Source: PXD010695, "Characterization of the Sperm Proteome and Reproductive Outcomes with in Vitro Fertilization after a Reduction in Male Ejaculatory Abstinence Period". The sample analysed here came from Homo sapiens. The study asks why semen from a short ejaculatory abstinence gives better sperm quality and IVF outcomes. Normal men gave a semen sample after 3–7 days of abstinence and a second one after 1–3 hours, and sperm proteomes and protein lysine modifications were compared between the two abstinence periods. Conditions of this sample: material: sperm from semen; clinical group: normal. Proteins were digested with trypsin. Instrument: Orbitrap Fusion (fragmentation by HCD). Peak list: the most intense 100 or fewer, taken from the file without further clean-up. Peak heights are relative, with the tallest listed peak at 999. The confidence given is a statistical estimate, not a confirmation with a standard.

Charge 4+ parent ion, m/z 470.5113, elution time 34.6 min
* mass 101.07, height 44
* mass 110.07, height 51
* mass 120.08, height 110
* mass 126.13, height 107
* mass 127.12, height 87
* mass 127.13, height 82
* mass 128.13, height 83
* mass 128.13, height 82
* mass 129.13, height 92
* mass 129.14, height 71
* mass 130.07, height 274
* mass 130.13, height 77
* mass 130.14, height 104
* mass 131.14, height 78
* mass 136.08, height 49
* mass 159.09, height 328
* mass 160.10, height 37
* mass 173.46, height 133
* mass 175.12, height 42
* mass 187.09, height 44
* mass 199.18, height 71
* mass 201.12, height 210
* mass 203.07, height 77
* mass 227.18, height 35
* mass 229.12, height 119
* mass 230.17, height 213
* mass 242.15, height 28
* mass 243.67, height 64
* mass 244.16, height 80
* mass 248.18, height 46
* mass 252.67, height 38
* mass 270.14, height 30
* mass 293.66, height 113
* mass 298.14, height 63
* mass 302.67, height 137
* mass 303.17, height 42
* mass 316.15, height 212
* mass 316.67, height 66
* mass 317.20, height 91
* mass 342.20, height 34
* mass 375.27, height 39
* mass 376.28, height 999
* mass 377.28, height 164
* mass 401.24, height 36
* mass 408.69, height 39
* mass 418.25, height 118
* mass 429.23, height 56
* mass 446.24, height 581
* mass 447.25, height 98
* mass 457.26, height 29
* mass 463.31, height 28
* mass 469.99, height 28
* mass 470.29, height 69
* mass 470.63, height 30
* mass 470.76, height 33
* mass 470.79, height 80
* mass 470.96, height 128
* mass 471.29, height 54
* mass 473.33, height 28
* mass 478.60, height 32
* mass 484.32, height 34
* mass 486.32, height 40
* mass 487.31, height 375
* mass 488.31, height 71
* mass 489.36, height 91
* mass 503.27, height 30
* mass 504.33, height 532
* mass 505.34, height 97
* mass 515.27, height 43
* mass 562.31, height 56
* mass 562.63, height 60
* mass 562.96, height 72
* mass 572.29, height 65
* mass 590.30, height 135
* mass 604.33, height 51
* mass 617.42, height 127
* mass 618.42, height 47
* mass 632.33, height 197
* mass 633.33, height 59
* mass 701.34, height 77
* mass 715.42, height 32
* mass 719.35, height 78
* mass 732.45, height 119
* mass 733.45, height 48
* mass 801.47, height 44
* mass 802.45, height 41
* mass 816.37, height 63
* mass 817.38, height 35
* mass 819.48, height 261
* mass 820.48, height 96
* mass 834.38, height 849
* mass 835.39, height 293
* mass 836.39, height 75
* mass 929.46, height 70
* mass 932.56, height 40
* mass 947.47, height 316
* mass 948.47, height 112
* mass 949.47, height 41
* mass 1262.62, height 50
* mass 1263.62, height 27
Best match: [TMT6plex]-SEWSDLLSDLQK[TMT6plex]
P(correct): 99%
Mods: a TMT 6/10/11-plex tag on the N-terminus and a TMT 6/10/11-plex tag on K12; Molecular formula: C78[13C]8H137N17[15N]2O27; Matched intensity: 79%; Bond coverage: 11 of 11; From protein: ATP-dependent 6-phosphofructokinase, muscle type (PFKM, P08237); Location: 130-141; Taxon: Homo sapiens; Measured neutral mass: 1878.016 Da; Order not fixed by the main ion series: none
Peak assignments:
| m/z | ion |
|---|---|
| 376.28 | y1 |
| 504.33 | y2 |
| 252.67 | y2^2 |
| 617.42 | y3 |
| 732.45 | y4 |
| 819.48 | y5 |
| 932.56 | y6 |
| 317.20 | b1 |
| 446.24 | b2 |
| 632.33 | b3 |
| 719.35 | b4 |
| 834.38 | b5 |
| 947.47 | b6 |
| 1262.62 | b9 |
| 486.32 | y2-18 |
| 487.31 | y2-17 |
| 244.16 | y2-17^2 |
| 715.42 | y4-17 |
| 801.47 | y5-18 |
| 802.45 | y5-17 |
| 401.24 | y5-18^2 |
| 701.34 | b4-18 |
| 816.37 | b5-18 |
| 929.46 | b6-18 |
| 418.25 | a2 |
| 604.33 | a3 |
| 199.18 | internal LL-28 |
| 201.12 | internal LS |
| 203.07 | internal SD |
| 227.18 | internal LL |
| 229.12 | internal DL |
| 242.15 | internal LQ |
| 298.14 | internal SDL-18 |
| 316.15 | internal SDL |
| 342.20 | internal DLL |
| 429.23 | internal SDLL |
| 101.07 | imm Q |
| 159.09 | imm W |
| 230.17 | tag ion |
| 126.13 | reporter |
| 127.12 | reporter |
| 127.13 | reporter |
| 128.13 | reporter |
| 128.13 | reporter |
| 129.13 | reporter |
| 129.14 | reporter |
| 130.13 | reporter |
| 130.14 | reporter |
| 131.14 | reporter |
| 160.10 | imm W 13C |
| 377.28 | y1 13C |
| 447.25 | b2 13C |
| 488.31 | y2-17 13C |
| 505.34 | y2 13C |
| 618.42 | y3 13C |
| 633.33 | b3 13C |
| 733.45 | y4 13C |
| 817.38 | b5-18 13C |
| 820.48 | y5 13C |
| 835.39 | b5 13C |
| 836.39 | b5 13C2 |
| 948.47 | b6 13C |
| 949.47 | b6 13C2 |
| 1263.62 | b9 13C |